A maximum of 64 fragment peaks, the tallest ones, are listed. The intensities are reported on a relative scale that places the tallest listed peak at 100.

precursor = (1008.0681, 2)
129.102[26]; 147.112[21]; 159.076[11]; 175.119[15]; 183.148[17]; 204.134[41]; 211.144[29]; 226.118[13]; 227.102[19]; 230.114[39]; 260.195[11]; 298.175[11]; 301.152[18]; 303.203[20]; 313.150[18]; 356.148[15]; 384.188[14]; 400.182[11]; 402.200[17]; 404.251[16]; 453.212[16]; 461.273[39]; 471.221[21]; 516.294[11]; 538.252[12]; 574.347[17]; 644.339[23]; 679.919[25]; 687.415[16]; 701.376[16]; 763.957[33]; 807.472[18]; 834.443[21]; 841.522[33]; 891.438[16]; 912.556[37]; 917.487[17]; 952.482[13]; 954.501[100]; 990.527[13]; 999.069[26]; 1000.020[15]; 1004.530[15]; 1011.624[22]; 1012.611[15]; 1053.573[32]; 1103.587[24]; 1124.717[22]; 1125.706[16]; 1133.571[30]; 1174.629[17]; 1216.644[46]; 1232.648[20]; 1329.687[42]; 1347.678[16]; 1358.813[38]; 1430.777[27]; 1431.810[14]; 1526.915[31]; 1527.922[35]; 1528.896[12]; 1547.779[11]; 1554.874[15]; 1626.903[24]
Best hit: SAAATSPAPHLVAGPLLGTVGK
Estimated confidence: confident
Alternative assignments: none close
Formula: C90H151N25O27; Monoisotopic mass: 2014.1211 Da; Precursor mass error: +0.3 ppm; Intensity explained: 54%; Bond coverage: 16 of 21; Order not fixed by the main ion series: S1-A2, P7-A8, P9-H10, G14-L16
Interpreted peaks: y1+ +K = 147.112; y2+ +G = 204.134; y3+ +V = 303.203; y4+ +T = 404.251; y5+ +G = 461.273; y6+ +L = 574.347; y9+ +GPL = 841.522; y10+ +A = 912.556; y11+ +V = 1011.624; y12+ +L = 1124.717; y14+ +PH = 1358.813; y14++ = 679.919; y16+ +PA = 1526.915; y16++ = 763.957; y17++ +S = 807.472; b2+ +SA = 159.076; b3+ +A = 230.114; b4+ +A = 301.152; b5+ +T = 402.200; b10+ = 891.438; b11+ +L = 1004.530; b12+ +V = 1103.587; b13+ +A = 1174.629; b17+ = 1554.874; y1-H2O+ = 129.102; b5-H2O+ = 384.188; b6-H2O+ = 471.221; prec-H2O++ = 999.069; internal PL-CO = 183.148; internal PL = 211.144; internal AGP = 226.118; internal PAPHL = 516.294; y16+ 13C = 1527.922

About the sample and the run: Sample conditions: run type: standard. The method of fragmentation was HCD. Sample: chemically synthesised peptides.